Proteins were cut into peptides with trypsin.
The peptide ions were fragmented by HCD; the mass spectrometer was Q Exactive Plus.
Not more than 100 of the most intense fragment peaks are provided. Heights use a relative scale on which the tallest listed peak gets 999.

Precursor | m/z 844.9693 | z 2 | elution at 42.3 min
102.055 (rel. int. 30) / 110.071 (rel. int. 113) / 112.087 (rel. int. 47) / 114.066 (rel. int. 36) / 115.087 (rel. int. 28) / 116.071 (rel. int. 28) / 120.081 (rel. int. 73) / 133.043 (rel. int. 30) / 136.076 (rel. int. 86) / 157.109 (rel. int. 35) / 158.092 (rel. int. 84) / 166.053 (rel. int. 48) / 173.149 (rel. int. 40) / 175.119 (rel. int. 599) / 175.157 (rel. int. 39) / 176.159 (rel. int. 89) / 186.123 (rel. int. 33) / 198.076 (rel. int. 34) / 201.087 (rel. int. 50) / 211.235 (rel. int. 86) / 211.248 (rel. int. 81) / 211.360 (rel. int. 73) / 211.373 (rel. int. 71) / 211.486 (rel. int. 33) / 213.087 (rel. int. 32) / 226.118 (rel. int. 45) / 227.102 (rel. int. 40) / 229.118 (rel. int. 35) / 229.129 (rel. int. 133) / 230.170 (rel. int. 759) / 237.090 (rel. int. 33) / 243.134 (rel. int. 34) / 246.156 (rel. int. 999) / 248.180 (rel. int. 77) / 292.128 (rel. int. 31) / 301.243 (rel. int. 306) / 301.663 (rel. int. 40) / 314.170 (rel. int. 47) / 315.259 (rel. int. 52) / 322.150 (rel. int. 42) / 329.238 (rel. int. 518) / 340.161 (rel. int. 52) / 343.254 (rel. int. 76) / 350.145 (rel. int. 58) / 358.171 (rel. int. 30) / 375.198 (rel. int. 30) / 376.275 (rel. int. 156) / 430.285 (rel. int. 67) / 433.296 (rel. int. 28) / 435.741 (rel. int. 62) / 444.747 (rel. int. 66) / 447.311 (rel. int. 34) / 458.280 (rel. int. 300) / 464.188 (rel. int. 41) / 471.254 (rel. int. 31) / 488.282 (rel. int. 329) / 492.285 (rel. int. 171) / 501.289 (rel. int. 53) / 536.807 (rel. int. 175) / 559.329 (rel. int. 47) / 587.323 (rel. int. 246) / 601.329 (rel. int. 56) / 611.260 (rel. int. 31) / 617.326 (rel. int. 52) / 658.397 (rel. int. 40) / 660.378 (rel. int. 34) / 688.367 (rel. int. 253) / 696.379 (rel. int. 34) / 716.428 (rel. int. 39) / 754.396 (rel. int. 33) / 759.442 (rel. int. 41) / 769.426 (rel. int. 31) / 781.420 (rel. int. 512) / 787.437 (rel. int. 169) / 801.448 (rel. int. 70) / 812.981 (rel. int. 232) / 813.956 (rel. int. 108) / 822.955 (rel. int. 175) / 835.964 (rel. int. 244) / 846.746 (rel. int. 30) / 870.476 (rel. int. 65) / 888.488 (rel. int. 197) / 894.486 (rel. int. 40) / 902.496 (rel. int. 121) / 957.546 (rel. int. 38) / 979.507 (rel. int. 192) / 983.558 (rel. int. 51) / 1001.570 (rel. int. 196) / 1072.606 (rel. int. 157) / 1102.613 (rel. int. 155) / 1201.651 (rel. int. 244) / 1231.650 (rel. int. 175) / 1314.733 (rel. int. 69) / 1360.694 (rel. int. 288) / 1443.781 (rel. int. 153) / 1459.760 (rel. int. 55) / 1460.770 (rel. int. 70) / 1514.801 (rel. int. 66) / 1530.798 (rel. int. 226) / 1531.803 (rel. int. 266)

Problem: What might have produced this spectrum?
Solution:
* (tmt)-VEETVTLAELEAR (prob. 99%)

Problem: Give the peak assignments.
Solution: 175.119 y1 | 246.156 y2 | 375.198 y3 | 488.282 y4 | 617.326 y5 | 801.448 y7 | 902.496 y8 | 501.289 y9++ | 1102.613 y10 | 1231.650 y11 | 1360.694 y12 | 329.238 b1 | 458.280 b2 | 587.323 b3 | 688.367 b4 | 787.437 b5 | 888.488 b6 | 1001.570 b7 | 1072.606 b8 | 1201.651 b9 | 1314.733 b10 | 1443.781 b11 | 1514.801 b12 | 157.109 y1-H2O | 158.092 y1-NH3 | 229.129 y2-NH3 | 358.171 y3-NH3 | 471.254 y4-NH3 | 769.426 b5-H2O | 870.476 b6-H2O | 983.558 b7-H2O | 301.243 a1 | 430.285 a2 | 559.329 a3 | 660.378 a4 | 759.442 a5 | 835.964 precursor-H2O++ | 201.087 internal AE | 243.134 internal EL | 314.170 internal LAE | 102.055 immonium E | 112.087 immonium R-NH3 | 230.170 intact tag

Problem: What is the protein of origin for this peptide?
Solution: ATP-binding cassette domain-containing protein (E8L03_19865, A0ABX6NN28), residues 218 to 230; number of other genes with the same peptide: 1.

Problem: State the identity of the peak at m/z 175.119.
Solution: The peak at m/z 175.119 comes from y1, that is, the last residue (R), charge 1+.

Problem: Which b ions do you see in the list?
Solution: b1, b2, b3, b4, b5, b6, b7, b8, b9, b10, b11 and b12.

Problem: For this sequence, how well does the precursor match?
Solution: Theoretical m/z = 844.9670, thus error = +2.7 ppm.